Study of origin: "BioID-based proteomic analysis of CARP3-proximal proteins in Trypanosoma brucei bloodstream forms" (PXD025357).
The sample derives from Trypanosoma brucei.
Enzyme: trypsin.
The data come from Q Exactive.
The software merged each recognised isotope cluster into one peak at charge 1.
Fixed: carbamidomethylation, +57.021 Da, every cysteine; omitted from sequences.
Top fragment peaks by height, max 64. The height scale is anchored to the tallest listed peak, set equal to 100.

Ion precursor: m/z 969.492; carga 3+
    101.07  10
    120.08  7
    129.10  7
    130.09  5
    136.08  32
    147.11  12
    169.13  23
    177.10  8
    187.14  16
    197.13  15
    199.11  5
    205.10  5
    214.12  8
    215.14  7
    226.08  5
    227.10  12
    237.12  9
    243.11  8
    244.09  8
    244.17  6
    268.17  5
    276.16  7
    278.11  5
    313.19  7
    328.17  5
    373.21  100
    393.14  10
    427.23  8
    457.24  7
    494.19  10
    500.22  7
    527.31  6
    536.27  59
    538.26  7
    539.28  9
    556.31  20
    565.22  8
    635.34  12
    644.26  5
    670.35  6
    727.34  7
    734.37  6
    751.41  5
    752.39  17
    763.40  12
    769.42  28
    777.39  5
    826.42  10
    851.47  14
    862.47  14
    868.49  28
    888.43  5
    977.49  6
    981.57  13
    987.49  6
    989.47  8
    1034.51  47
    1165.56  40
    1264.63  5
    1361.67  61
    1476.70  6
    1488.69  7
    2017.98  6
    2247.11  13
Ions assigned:
ion	m/z
y1 +K	147.11
y2 +E	276.16
y3 +P	373.21
y4 +Y	536.27
y5 +V	635.34
y6 +Q	763.40
y7 +V	862.47
y8 +D	977.49
y9 +G	1034.51
y10 +M	1165.56
y11 +V	1264.63
y12 +P	1361.67
y13 +D	1476.70
b2 +TL	215.14
b4 +QN	457.24
b5 +V	556.31
b6 +N	670.35
b7 +V	769.42
b8 +V	868.49
b9 +I	981.57
y1-H2O	129.10
y1-NH3	130.09
b2-H2O	197.13
b5-NH3	539.28
b7-H2O	751.41
b7-NH3	752.39
b8-NH3	851.47
a2	187.14
int(PE-CO)	199.11
int(NV)	214.12
int(PE)	227.10
int(QN)	243.11
int(YN)	278.11
int(VNV)	313.19
int(YND)	393.14
int(NVNV)	427.23
int(TYND)	494.19
int(PVMGD)	500.22
Q immonium	101.07
Y immonium	136.08
Peptide matches:
  TLQNVNVVIATYNDPVMGDVQVYPEK: 0.99
PTMs: none; Formula: C129H204N32O42S; Calculated monoisotopic mass: 2905.4532 Da; Explained intensity: 79%; Stretches of unproven order: T1-L2, Q3-N4, A10-N13